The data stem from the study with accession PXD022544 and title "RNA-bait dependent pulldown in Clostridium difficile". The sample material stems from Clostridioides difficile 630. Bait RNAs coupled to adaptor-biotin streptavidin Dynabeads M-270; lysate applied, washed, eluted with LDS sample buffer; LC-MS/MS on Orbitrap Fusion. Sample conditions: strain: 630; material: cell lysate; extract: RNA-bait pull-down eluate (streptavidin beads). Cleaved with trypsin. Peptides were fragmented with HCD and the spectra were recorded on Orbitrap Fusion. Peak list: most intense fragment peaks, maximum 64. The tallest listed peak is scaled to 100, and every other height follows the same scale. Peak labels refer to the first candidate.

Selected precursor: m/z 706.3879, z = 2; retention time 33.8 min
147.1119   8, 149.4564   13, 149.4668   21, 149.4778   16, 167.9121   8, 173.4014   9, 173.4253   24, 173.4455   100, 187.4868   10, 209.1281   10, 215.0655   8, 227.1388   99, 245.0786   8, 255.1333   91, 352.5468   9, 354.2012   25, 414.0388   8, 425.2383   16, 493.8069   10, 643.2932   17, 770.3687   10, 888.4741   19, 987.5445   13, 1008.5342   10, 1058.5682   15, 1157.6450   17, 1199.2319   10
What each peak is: {"147.1119": "y1 +K", "888.4741": "y8", "987.5445": "y9 +V", "1058.5682": "y10 +A", "1157.6450": "y11 +V", "255.1333": "b2 +[+26.0157]-EV", "354.2012": "b3 +V", "425.2383": "b4 +A", "227.1388": "a2", "245.0786": "int DE"}
Assignment: [+26.0157]-EVVAVDLDEVAVK, probability 40% or other, probability 60%
Precursor neutral mass: 1410.761 Da